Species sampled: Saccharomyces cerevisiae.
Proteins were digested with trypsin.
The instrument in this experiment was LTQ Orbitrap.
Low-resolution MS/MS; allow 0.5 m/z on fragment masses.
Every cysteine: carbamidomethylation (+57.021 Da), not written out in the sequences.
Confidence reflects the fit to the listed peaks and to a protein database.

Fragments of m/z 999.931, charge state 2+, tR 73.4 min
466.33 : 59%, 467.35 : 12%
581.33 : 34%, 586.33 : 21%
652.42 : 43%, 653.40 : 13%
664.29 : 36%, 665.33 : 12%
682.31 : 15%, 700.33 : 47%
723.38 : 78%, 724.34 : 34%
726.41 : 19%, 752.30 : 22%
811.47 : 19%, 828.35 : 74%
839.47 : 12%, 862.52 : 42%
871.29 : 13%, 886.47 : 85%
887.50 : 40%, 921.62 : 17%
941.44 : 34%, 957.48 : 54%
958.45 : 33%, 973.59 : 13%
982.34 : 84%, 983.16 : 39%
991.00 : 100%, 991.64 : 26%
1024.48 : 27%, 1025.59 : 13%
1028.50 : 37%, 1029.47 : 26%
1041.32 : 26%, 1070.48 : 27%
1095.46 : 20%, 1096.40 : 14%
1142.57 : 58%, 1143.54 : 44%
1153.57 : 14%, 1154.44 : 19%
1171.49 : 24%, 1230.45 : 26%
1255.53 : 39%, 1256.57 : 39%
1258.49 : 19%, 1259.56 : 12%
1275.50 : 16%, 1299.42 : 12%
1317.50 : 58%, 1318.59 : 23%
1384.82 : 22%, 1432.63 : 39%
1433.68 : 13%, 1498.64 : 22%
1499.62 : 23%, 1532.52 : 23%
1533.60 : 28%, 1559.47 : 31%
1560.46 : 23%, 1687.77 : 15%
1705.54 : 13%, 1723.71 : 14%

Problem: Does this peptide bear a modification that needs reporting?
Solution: Nope.

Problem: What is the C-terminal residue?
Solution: Residue: lysine (K).

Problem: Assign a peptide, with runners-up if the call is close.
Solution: QFYQDSCEIQNYEFK (99%)

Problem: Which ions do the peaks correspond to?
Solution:
mz,ion
586.33,y(4)+
664.29,b(5)-H2O+
665.33,b(5)-H2O+ isotope
682.31,b(5)+ or y(5)-H2O+
700.33,y(5)+
752.30,b(6)-NH3+
828.35,y(6)+
862.52,y(13)++
941.44,y(7)+
991.00,p-H2O++
1041.32,b(8)-NH3+
1070.48,y(8)+
1154.44,b(9)-NH3+
1171.49,b(9)+
1230.45,y(9)+
1299.42,b(10)+
1317.50,y(10)+
1318.59,y(10)+ isotope
1432.63,y(11)+
1433.68,y(11)+ isotope
1723.71,y(13)+

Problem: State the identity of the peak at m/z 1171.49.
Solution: The peak at m/z 1171.49 belongs to b(9)+, i.e. the first 9 residues (QFYQDSCEI), charge 1+.

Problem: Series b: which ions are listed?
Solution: b9 and b10.